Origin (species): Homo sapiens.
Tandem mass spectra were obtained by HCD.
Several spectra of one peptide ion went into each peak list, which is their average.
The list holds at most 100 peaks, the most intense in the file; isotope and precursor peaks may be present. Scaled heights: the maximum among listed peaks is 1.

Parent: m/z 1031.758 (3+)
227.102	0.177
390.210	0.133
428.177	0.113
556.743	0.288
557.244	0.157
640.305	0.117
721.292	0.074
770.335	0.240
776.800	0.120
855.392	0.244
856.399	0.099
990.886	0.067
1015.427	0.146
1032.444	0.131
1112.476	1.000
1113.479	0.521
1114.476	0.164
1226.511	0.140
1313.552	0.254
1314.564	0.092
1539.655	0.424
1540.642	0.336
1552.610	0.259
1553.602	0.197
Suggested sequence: QGHGC[Carbamidomethyl]VSGGQPSGC[Carbamidomethyl]GQPESNPC[Carbamidomethyl]SQSYSQR
Conf.: highly likely, 90%
Alternatives: none found
Molecular formula: C120H185N43O48S3
Calculated monoisotopic mass: 3092.2519 Da
Intensity explained: 85%
Bond coverage: 8 of 28
From protein: Filaggrin-2 (FLG2, Q5D862)
Residues: 325-353
Species: Homo sapiens
Stretches of unproven order: Q1-Q16, P17-E18, S23-Q24, S25-Y26, S27-R29
Fragment annotation:
  227.102 internal PE
  390.210 y3
  428.177 internal PESN
  556.743 y9^2+
  557.244 y9^2+ isotope
  640.305 y5
  770.335 y13^2+
  855.392 y7
  856.399 y7 isotope
  1015.427 y8
  1112.476 y9
  1113.479 y9 isotope
  1114.476 y9 2nd isotope
  1226.511 y10
  1313.552 y11
  1314.564 y11 isotope
  1539.655 y13
  1540.642 y13 isotope